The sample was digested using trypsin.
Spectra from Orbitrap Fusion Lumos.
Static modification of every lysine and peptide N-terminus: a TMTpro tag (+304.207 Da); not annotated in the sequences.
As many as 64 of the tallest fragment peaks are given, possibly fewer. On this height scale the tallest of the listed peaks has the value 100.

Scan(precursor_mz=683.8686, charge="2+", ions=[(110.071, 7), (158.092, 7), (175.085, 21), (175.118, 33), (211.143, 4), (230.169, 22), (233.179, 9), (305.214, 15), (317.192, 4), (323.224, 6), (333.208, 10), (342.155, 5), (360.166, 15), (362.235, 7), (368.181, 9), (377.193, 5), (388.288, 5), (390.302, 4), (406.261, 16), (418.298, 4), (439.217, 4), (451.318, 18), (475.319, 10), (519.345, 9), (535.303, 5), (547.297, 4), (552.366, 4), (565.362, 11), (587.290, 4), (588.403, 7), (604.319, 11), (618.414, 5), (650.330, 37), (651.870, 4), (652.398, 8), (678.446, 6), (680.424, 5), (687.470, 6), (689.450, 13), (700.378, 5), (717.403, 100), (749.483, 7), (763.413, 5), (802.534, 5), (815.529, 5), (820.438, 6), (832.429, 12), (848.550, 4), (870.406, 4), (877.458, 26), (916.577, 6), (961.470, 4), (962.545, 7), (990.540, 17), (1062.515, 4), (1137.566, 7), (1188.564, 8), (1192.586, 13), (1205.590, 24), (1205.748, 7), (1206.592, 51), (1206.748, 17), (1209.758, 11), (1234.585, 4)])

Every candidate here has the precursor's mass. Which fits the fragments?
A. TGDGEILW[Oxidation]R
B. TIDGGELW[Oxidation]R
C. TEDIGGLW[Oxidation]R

Chosen: C (TEDIGGLW[Oxidation]R). Ion matches (b and y): 6 for A, 7 for B and 14 for C.

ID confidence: 0.90
Labelled peaks:
717.403  y6
650.330  b3
175.118  y1
877.458  b6
990.540  b7
406.261  b1
305.214  cleaved tag
360.166  y2-NH3
832.429  y7
604.319  y5
962.545  a7
158.092  y1-NH3
820.438  b5
763.413  b4
535.303  b2
377.193  y2
700.378  y6-NH3
547.297  y4
961.470  y8
587.290  y5-NH3